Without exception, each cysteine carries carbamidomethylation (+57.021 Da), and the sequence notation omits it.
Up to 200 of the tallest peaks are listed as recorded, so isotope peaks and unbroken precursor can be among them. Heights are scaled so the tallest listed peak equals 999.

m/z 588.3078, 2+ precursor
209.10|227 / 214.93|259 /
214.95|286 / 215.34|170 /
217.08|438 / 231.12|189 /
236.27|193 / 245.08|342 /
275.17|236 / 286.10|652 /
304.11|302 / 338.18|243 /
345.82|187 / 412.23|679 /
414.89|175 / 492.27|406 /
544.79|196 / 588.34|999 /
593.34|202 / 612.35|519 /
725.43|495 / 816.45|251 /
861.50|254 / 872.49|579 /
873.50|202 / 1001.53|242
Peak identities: 209.10 -> internal HA, 275.17 -> y3, 286.10 -> b3-18, 304.11 -> b3, 338.18 -> internal K(lac)H, 412.23 -> y4, 492.27 -> y8-18(2+), 544.79 -> y9(2+), 612.35 -> y5, 725.43 -> y6, 872.49 -> y7, 873.50 -> y7 isotope, 1001.53 -> y8
Peptide call: SSEFLK(lac)HAGK (confidence 90%)
Error: +2.4 ppm
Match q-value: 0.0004
Protein's organism: Homo sapiens
Measured neutral mass: 1174.601 Da

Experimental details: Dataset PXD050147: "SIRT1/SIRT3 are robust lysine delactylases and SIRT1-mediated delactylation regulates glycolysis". The sample comes from Homo sapiens. Experimental condition: strain: HepG2; material: cells; health: hepatoblastoma; genotype: SIRT1 knockout; extract: lysine lactylation peptide enrichment (pan anti-Kla). Enzymatic digestion was performed using trypsin. Instrument and fragmentation method: Q Exactive HF, HCD.